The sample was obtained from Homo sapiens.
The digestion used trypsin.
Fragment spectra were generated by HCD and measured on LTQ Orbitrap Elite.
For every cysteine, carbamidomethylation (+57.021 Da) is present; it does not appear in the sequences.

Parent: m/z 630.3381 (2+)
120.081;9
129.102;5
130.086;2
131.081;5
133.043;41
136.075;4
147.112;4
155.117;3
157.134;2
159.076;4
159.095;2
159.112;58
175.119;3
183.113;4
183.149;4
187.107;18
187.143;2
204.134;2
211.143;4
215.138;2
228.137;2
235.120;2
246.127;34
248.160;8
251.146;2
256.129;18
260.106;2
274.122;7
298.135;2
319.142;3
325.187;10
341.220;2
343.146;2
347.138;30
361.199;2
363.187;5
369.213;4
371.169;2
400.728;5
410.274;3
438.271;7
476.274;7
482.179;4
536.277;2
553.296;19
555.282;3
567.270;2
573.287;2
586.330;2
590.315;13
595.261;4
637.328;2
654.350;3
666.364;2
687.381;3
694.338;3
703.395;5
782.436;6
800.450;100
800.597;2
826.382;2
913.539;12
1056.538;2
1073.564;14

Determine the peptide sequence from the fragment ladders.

Precursor m/z = 630.3381, charge = 2+, neutral mass = 1258.662 Da.

y series, read from the C-terminus, beginning at water plus a proton (19.018):
y1 147.112: +128.094 = K
y2 248.160: +101.048 = T
y3 363.187: +115.027 = D
y4 476.274: +113.087 = L/I
y5 590.315: +114.041 = N
y6 703.395: +113.080 = L/I
y7 800.450: +97.055 = P
y8 913.539: +113.089 = L/I
y9 1073.564: +160.025 = C(+57.02)
Remaining mass between the last y ion and MH+: 186.10 = maybe S + V; order not shown

b series, N-terminal end first, starting from the mass of a proton (1.007):
b2 187.107: +186.100 = maybe S + V; order not shown
b3 347.138: +160.031 = C(+57.02)

Partial sequence: [186.100 Da]CLPLNLDTK. Each L may be isoleucine.

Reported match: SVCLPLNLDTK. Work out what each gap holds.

- SV: calculated 186.100, observed 186.100
Peptide mass: 1258.659 Da (calculated).

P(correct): 99%
Annotated peaks: y1 147.112, y2 248.160, y3 363.187, y4 476.274, y5 590.315, y6 703.395, y7 800.450, y7²⁺ 400.728, y8 913.539, y9 1073.564, b2 187.107, b3 347.138, y1-H2O 129.102, y1-NH3 130.086, y5-NH3 573.287, y7-H2O 782.436, y9-NH3 1056.538, a2 159.112, a3 319.142, int. LP-CO 183.149, int. LP 211.143, int. CL-CO 246.127, int. VC 260.106, int. CL 274.122, int. PLN 325.187, int. LNL 341.220, int. LPLN 438.271, int. PLNLD 553.296, C(cam) immonium 133.043